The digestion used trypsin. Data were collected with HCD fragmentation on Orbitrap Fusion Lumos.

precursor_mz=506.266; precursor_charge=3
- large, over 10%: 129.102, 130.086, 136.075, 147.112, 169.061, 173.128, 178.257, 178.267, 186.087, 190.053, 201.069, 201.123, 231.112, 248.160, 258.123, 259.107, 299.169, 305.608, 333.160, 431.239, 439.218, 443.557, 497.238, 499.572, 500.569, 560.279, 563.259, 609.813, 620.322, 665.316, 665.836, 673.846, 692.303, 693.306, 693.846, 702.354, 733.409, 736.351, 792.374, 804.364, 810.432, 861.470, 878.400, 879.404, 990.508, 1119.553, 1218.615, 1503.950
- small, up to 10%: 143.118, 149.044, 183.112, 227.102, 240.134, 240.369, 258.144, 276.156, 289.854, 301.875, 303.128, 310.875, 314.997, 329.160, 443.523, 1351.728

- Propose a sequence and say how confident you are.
  IGQVEEQIDKETK (confidence 99%)

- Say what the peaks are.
  y(1) (147.11), y(2) (248.16), y(5) (620.32), y(6) (733.41), y(7) (861.47), y(7)(2+) (431.24), y(8) (990.51), y(9) (1119.55), y(9)(2+) (560.28), y(10) (1218.62), y(10)(2+) (609.81), y(11)(2+) (673.85), y(12)(2+) (702.35), b(3) (299.17), y(1)-18 (129.10), y(1)-17 (130.09), y(12)-17(2+) (693.85), a(2) (143.12)

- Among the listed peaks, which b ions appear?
  b3.